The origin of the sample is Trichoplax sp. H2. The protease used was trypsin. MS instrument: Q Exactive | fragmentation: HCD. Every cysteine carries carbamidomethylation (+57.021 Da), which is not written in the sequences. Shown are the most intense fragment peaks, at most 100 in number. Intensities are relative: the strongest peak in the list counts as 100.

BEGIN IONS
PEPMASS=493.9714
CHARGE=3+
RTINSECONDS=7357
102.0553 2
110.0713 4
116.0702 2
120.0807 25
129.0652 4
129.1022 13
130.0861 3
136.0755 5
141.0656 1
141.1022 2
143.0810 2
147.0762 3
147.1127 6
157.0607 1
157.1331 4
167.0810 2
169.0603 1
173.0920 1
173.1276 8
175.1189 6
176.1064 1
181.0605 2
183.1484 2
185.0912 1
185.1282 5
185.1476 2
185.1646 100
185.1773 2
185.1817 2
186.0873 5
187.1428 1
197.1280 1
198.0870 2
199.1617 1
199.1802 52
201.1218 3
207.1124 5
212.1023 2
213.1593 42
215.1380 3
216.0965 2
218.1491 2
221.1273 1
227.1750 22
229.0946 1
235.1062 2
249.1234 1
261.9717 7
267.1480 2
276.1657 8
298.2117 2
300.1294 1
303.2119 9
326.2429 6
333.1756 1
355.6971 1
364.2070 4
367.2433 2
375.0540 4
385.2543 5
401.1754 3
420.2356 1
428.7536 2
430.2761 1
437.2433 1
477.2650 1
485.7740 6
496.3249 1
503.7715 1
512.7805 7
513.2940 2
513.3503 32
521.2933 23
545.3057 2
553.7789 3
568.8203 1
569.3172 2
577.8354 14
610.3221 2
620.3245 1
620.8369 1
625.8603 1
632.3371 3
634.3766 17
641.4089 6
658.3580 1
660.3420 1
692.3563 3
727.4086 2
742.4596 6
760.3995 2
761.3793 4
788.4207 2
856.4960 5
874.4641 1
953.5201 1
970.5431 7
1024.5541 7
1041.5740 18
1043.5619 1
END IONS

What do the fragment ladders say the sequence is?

For precursor m/z 493.9714 and charge 3+: neutral mass 1478.892 Da.

y series read C-terminus first; origin at water plus a proton (19.018):
y1 147.1127: +128.0949 = K
y2 303.2119: +156.0992 = R
y4 513.3503: +210.1384 = a gap that may be L/I + P (this step gives no order)
y5 641.4089: +128.0586 = Q
y6 742.4596: +101.0507 = T
y7 856.4960: +114.0364 = N
y8 970.5431: +114.0471 = N
y9 1041.5740: +71.0309 = A
MH+ exceeds the last y ion by 438.33, corresponding to a stretch that the mass alone does not identify

b ladder from the N-terminus, baseline proton = 1.007:
b2 213.1593: +212.1520 = a gap that may be L/I + V (this step gives no order)
b3 326.2429: +113.0836 = L/I

Given the precursor mass, the b ion at 326.2429 and the y ion at 1041.5740 break bonds that are 113.09 apart: L/I

Putting the steps together: (212.1520 Da)LLANNTQ(210.1384 Da)RK. This is not a full sequence. Mass does not tell L from I, so L stands for either.

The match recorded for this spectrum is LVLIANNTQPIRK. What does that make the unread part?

212.1520: LV, 212.152 by calculation
210.1384: PI, 210.137 by calculation
Calculated mass 1478.893 Da; observed 1478.892 Da.

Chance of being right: 99%
Peak identities: y(1)-H2O (129.1022); y(1)-NH3 (130.0861); y(1) (147.1127); internal IA-CO (157.1331); internal IA (185.1282); a(2) (185.1646); internal AN (186.0873); internal NT-H2O (198.0870); internal LI-CO (199.1802); b(2) (213.1593); internal NT (216.0965); internal LI (227.1750); internal NN (229.0946); internal LIA (298.2117); internal ANN (300.1294); y(2) (303.2119); b(3) (326.2429); internal PIR (367.2433); internal ANNT (401.1754); y(7)-NH3^2 (420.2356); y(7)^2 (428.7536); y(8)-NH3^2 (477.2650); y(8)^2 (485.7740); y(4)-NH3 (496.3249); y(9)-NH3^2 (512.7805); y(4) (513.3503); y(9)^2 (521.2933); y(10)-NH3^2 (569.3172); y(10)^2 (577.8354); y(11)-NH3^2 (625.8603); y(11)^2 (634.3766); y(5) (641.4089); y(6) (742.4596); y(7) (856.4960); y(8)-NH3 (953.5201); y(8) (970.5431); y(9)-NH3 (1024.5541); y(9) (1041.5740)